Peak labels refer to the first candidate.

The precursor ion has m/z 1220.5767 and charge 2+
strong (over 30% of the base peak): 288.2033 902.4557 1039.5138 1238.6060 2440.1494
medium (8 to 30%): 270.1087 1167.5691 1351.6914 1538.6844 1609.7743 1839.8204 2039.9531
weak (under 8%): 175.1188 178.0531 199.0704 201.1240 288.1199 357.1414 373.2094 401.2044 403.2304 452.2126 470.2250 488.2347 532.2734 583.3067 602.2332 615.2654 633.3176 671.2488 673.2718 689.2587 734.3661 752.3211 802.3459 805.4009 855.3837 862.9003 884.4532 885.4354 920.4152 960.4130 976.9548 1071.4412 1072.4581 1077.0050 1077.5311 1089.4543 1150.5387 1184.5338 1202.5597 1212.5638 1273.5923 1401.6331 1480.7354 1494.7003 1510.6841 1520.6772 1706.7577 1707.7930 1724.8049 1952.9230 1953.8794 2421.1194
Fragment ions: y8 at 902.4557 | prec at 2440.1494 | y9 at 1039.5138 | y2 at 288.2033 | y11 at 1238.6060 | y16 at 1839.8204 | y10 at 1167.5691 | b14 at 1538.6844 | y12 at 1351.6914 | y18 at 2039.9531 | b3-18 at 270.1087 | y14 at 1609.7743 | y13 at 1480.7354 | b3 at 288.1199 | b5-18 at 470.2250 | y7 at 805.4009 | b11 at 1202.5597 | y10-17 at 1150.5387 | y6 at 734.3661 | y1 at 175.1188 | b10 at 1089.4543 | y5 at 633.3176 | b5 at 488.2347 | y15 at 1724.8049 | b6-18 at 583.3067 | b4 at 401.2044 | b13 at 1401.6331 | b14-18 at 1520.6772 | y3 at 403.2304 | b9 at 960.4130 | y15^2+ at 862.9003 | a4 at 373.2094 | y8-17 at 885.4354 | y4 at 532.2734 | int. IS at 201.1240 | y17^2+ at 976.9548 | y16^2+ at 920.4152 | b11-18 at 1184.5338 | y19^2+ at 1077.0050 | y15-17 at 1707.7930 | y17 at 1952.9230 | y8-18 at 884.4532 | b12 at 1273.5923 | b16 at 1706.7577 | b10-18 at 1071.4412
Matches:
* ASEISIDDEELAQHPATTEDIR (99%)
Formula: C101H162N28O42; Precursor error: -0.5 ppm; Intensity explained: 90%; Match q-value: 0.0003; Source protein: pre-rRNA 2'-O-ribose RNA methyltransferase FTSJ3 (Ftsj3, Q9DBE9); Location: 270-291; Measured neutral mass: 2439.139 Da; Order not shown by the fragments: A1-E3

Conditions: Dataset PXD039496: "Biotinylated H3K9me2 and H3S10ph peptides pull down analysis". Taxonomy: Mus musculus. The sample: strain: EGFP-SSC cell line; material: spermatogonial stem cell lysate; time: 48 h differentiation co-culture; extract: biotin-streptavidin peptide pull-down, on-bead digest. The peptides come from proteins digested with trypsin. The measurements were made on Orbitrap Fusion Lumos. Peaks come from MaxQuant's processed lists, in which most multiply charged fragments are given as 1+.